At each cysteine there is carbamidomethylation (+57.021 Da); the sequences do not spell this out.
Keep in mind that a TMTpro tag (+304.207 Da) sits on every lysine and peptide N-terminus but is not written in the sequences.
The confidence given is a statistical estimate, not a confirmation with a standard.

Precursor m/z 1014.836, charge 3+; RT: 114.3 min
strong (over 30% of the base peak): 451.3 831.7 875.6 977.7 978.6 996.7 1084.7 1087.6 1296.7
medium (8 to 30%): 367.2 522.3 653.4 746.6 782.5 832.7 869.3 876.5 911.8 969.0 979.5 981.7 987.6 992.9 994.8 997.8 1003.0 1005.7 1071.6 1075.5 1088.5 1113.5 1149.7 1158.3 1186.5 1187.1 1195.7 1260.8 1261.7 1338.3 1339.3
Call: AQIEEPDPPEMETSLDSSEMAK
Estimated confidence: highly likely, 90%
Not ruled out: -
PTMs: only the fixed ones
Molecular formula: C116[13C]14H210N26[15N]4O48S2
Theoretical neutral mass: 3041.4706 Da
Protein match: Remodeling and spacing factor 1 (RSF1, Q96T23)
Protein's organism: Homo sapiens
Observed mass: 3041.486 Da
Residues the ladder does not order: A1-E4, P6-D7, P8-L15, D16-S17
Fragment ions: 1087.6 (b7 or b17++); 875.6 (b5); 1296.7 (b21++); 451.3 (y1); 1084.7 (y17++); 978.6 (y15++); 977.7 (b15-H2O++); 522.3 (y2); 746.6 (b4); 653.4 (y3); 1195.7 (b19++); 782.5 (y4); 1186.5 (b19-H2O++); 869.3 (y5); 876.5 (b5 isotope); 1071.6 (y7); 1075.5 (y17-H2O++)

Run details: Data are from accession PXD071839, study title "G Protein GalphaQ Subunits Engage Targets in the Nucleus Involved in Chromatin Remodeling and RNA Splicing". The sample was taken from Homo sapiens. Sample details: strain: HEK293A; material: cells; extract: streptavidin pulldown of biotinylated proteins; multiplexed conditions: Galphaq(Q209L)-TurboID, Galphaq(wild type)-TurboID, TurboID-CaaX control. Cleaved with trypsin. The mass spectrometer used was Orbitrap Fusion, with CID as the fragmentation method. Low-resolution MS/MS; allow 0.5 m/z on fragment masses.